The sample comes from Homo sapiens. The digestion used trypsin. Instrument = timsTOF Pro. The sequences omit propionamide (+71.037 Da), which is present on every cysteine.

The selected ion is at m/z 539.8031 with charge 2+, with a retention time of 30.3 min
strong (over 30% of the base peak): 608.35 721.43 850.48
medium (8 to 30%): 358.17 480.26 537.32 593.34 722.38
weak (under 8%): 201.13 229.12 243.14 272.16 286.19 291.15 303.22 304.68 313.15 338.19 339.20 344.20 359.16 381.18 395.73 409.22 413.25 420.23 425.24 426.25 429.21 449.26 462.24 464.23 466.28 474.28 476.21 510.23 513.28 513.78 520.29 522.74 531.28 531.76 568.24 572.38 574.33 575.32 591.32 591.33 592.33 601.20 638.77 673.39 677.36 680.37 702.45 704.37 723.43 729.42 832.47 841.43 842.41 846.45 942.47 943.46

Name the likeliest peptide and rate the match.
1. DIEIAAYRK (near certain, 99%)

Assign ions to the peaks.
- 201.13: a2
- 229.12: b2
- 286.19: y2-17
- 303.22: y2
- 304.68: y5^2
- 358.17: b3
- 449.26: y3-17
- 466.28: y3
- 520.29: y4-17
- 531.28: parent-17^2
- 537.32: y4
- 591.32: y5-17
- 608.35: y5
- 721.43: y6
- 832.47: y7-18
- 850.48: y7